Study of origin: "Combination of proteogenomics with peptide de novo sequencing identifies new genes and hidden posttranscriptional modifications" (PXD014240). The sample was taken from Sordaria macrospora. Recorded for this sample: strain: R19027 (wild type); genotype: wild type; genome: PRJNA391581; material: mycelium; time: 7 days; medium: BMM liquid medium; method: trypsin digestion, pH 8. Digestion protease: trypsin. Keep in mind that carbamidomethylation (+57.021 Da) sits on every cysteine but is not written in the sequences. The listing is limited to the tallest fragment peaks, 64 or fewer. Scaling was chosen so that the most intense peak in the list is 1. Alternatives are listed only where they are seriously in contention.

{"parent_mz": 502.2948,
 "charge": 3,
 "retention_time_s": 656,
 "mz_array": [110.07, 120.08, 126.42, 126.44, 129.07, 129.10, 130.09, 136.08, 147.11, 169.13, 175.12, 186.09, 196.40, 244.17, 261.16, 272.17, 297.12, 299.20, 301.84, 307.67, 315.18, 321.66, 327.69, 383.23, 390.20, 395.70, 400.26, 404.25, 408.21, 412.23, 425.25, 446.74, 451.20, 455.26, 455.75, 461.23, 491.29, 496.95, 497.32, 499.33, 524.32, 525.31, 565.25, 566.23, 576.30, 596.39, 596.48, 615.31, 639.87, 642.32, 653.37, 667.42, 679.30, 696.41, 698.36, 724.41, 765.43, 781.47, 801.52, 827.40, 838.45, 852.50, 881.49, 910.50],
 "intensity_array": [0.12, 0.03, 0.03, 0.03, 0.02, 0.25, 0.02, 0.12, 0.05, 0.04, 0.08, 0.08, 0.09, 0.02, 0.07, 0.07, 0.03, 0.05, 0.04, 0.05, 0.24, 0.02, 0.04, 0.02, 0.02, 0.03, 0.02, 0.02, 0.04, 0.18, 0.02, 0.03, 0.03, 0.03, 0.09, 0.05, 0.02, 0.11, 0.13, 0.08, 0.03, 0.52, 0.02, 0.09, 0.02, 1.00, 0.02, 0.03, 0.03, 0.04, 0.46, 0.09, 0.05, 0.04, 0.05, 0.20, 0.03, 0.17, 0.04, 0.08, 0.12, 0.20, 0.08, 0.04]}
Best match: RSAPIQANAPVKPR
Estimated confidence: near certain
Chemical formula: C65H113N23O18
Error: -0.5 ppm
Bond coverage: 11 of 13
From protein: HECT-type E3 ubiquitin transferase (SMACR_06263, A0A8S8ZDN5)
Location: 2113-2126
Species: Sordaria macrospora
Observed mass: 1503.863 Da
Order not shown by the fragments: R1-A3
Peak identities: 596.39 is y5, 525.31 is b5, 653.37 is b6, 315.18 is b3, 724.41 is b7, 852.50 is y8, 412.23 is b4, 781.47 is y7, 497.32 is a5, 838.45 is b8, 667.42 is y6, 186.09 is internal-AN, 175.12 is y1, 499.33 is y4, 272.17 is y2, 696.41 is a7, 446.74 is b9-NH3 2+, 400.26 is y3
Apparently also in the isolation window: LRANENELDEM[Oxidation]R/3 at m/z 502.57, with 451.20 is y3, 566.23 is y4, 698.36 is b6, 827.40 is b7